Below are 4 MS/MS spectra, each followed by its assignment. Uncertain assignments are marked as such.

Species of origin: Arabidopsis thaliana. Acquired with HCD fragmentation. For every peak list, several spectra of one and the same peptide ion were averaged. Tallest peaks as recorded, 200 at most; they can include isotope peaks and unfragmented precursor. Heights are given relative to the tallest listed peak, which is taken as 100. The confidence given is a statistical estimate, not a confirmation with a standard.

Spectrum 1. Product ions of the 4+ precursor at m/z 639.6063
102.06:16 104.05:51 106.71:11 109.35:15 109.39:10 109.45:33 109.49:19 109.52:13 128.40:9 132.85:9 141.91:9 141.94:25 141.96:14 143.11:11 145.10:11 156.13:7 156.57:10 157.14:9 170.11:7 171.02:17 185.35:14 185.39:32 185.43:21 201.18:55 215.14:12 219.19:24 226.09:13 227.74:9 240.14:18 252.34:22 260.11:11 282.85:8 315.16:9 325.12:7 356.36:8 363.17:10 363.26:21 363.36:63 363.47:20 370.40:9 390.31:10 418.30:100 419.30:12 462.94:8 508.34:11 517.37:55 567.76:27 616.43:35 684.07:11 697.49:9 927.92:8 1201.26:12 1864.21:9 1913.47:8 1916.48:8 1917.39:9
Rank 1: [+304.2054]-LVVMDNELGSLMQALEGK[+304.2054] - 0.60
Peak identities:
y2 +GK[+304.2054]: 508.34
b1 +[+304.2054]-L: 418.30
b2 +V: 517.37
b3 +V: 616.43
a1: 390.31
immonium E: 102.06
immonium M: 104.05
b1 13C: 419.30

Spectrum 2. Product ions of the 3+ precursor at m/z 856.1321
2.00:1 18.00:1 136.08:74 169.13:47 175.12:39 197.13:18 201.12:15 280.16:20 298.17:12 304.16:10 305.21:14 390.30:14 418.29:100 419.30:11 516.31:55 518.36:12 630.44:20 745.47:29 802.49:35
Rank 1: [+304.2054]-IVLDGYNAPVTAGNFVDLVER - 0.90
Peak identities:
y1 +R: 175.12
y2 +E: 304.16
y4 +LV: 516.31
b1 +[+304.2054]-I: 418.29
b3 +VL: 630.44
b4 +D: 745.47
b5 +G: 802.49
a1: 390.30
internal PV-CO: 169.13
internal PV: 197.13
internal VT: 201.12
internal PVT-H2O: 280.16
internal PVT: 298.17
immonium Y: 136.08
tag ion: 305.21
b1 13C: 419.30

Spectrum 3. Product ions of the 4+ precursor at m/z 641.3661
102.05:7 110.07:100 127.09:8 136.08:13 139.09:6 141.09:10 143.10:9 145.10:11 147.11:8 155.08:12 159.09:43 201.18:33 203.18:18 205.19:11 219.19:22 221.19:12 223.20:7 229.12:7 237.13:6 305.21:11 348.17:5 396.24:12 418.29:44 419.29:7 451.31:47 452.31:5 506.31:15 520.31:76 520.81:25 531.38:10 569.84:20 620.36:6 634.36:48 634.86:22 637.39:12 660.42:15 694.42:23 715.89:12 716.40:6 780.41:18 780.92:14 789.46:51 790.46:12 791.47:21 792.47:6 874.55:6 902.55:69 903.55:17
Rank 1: [+304.2054]-LLEELHVEYEVLPGWK[+304.2054] - 0.99
Peak identities:
y1 +K[+304.2054]: 451.31
y2 +W: 637.39
y3 +G: 694.42
y4 +P: 791.47
y4^2+: 396.24
b1 +[+304.2054]-L: 418.29
b2 +L: 531.38
b3 +E: 660.42
b4 +E: 789.46
b5 +L: 902.55
b6^2+ +H: 520.31
b7^2+ +V: 569.84
b8^2+ +E: 634.36
b9^2+ +Y: 715.89
b10^2+ +E: 780.41
y2-NH3: 620.36
a5: 874.55
internal PG-CO: 127.09
internal PG: 155.08
internal VE: 229.12
internal HV: 237.13
immonium E: 102.05
immonium H: 110.07
immonium Y: 136.08
immonium W: 159.09
tag ion: 305.21
b1 13C: 419.29
y1 13C: 452.31
b6^2+ 13C: 520.81
b8^2+ 13C: 634.86
b9^2+ 13C: 716.40
b10^2+ 13C: 780.92
b4 13C: 790.46
y4 13C: 792.47
b5 13C: 903.55

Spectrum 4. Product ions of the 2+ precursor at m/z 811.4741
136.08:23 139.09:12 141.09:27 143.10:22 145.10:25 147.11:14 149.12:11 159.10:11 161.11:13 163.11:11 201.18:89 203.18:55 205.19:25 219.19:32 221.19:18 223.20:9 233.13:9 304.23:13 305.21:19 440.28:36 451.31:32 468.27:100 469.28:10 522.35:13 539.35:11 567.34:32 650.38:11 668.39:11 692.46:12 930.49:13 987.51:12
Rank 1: [+304.2054]-YVTFDGLAK[+304.2054] - 0.99
Peak identities:
y1 +K[+304.2054]: 451.31
y2 +A: 522.35
y4 +GL: 692.46
b1 +[+304.2054]-Y: 468.27
b2 +V: 567.34
b3 +T: 668.39
b5 +FD: 930.49
b6 +G: 987.51
b3-H2O: 650.38
a1: 440.28
a2: 539.35
immonium Y: 136.08
tag ion: 305.21
b1 13C: 469.28